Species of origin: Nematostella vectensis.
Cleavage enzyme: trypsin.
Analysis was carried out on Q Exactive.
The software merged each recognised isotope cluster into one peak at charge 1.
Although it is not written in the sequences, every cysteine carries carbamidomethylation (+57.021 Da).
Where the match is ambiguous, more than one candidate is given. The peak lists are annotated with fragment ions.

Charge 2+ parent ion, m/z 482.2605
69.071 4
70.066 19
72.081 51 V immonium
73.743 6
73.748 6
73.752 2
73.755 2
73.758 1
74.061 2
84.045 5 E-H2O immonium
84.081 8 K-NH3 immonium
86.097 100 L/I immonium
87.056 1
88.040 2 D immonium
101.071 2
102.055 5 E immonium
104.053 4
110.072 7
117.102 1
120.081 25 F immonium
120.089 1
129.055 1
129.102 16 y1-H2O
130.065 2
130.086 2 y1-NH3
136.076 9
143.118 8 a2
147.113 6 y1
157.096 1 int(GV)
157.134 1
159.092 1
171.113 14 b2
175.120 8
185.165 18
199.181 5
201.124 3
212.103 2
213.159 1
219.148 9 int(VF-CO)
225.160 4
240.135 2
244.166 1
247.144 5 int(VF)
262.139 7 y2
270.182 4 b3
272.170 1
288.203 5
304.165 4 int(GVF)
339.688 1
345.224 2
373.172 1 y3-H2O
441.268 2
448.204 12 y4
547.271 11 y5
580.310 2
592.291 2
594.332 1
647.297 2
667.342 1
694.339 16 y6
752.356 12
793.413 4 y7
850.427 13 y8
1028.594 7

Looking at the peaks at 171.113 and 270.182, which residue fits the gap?
Spacing 99.069 -> valine (V), residue mass 99.068.

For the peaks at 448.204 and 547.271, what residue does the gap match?
Measured gap 99.067 versus residue mass 99.068: a match to valine (V).

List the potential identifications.
IGVFVGEDK (prob. 0.99)

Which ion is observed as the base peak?
What appears at m/z 86.097 is L/I immonium, namely the immonium ion of leucine or isoleucine.

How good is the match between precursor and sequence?
Expected m/z 482.2609; deviation -0.9 ppm.

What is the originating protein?
NADH dehydrogenase [ubiquinone] 1 alpha subcomplex subunit 12 (NEMVEDRAFT_v1g181597, A7RT53), residues 32 to 40.